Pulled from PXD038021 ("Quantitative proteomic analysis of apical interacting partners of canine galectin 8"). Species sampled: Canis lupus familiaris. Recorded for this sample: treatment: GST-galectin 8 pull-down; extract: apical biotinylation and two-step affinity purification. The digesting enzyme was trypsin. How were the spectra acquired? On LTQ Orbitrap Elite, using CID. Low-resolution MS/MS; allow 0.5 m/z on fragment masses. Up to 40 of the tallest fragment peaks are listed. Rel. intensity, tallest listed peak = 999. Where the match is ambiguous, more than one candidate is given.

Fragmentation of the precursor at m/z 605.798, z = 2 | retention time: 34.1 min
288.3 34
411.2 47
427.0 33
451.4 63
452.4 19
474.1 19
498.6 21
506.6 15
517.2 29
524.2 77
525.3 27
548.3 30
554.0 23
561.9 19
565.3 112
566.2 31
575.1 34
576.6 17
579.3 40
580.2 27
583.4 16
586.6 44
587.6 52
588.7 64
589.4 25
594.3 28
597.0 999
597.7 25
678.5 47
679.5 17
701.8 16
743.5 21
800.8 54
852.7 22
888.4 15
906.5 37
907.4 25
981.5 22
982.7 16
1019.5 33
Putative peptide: QTEC[Propionamide]LNYIR
Certainty: high, 90%
Molecular formula: C51H83N15O17S | Monoisotopic mass: 1209.5812 Da | Intensity explained: 66% | Cleavages seen: 6 of 8 | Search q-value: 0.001 | Source protein: Semaphorin-4D (SEMA4D, A0A8C0PKB4) | Observed mass: 1209.581 Da
Matched peaks: 288.3 is y2, 427.0 is y6^2, 451.4 is y3, 452.4 is y3+i, 548.3 is y4-NH3, 565.3 is y4, 566.2 is y4+i, 597.0 is precursor-H2O^2, 678.5 is y5, 679.5 is y5+i, 852.7 is y6, 906.5 is b7-NH3, 907.4 is b7-NH3+i, 981.5 is y7, 1019.5 is b8-NH3